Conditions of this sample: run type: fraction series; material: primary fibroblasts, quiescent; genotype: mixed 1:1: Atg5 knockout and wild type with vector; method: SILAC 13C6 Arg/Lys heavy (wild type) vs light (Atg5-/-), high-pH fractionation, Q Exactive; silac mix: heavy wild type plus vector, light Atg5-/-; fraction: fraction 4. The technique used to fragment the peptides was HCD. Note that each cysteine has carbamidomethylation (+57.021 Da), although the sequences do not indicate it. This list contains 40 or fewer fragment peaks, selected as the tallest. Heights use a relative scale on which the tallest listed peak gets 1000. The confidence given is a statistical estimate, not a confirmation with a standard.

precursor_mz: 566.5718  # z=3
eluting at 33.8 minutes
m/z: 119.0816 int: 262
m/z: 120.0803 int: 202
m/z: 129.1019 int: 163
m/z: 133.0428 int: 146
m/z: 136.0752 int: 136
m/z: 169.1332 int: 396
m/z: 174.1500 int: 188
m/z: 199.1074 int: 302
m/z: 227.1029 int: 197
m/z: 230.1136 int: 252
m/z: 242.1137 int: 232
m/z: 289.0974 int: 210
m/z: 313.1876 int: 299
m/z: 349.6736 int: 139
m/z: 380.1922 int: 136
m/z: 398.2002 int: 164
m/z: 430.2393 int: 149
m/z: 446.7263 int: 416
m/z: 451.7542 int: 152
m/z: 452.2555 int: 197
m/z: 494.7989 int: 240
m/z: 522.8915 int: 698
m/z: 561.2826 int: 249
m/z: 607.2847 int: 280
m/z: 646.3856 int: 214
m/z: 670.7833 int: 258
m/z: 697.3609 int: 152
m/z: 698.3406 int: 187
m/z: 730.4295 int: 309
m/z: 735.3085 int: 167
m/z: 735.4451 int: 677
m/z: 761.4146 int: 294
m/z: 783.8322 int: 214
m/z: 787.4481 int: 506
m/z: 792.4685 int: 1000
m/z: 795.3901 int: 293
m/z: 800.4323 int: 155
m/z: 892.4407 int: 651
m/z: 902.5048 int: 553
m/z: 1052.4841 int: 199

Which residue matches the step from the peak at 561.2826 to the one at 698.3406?
A residue mass of 137.0589, that of histidine (H), matches the observed gap of 137.0580.

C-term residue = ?
The residue is arginine (R).

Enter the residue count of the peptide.
Peptide length = 14 residues.

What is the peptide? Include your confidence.
MPECQCPPHMTGPR (confidence 0.99)

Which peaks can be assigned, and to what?
133.04 -> imm C(cam); 349.67 -> y(6)++; 398.20 -> y(7)++; 430.24 -> y(4)+; 446.73 -> y(8)++; 522.89 -> y(13)+++; 561.28 -> y(5)+; 670.78 -> y(11)++; 698.34 -> y(6)+; 735.31 -> y(12)++; 783.83 -> y(13)++; 795.39 -> y(7)+; 892.44 -> y(8)+; 1052.48 -> y(9)+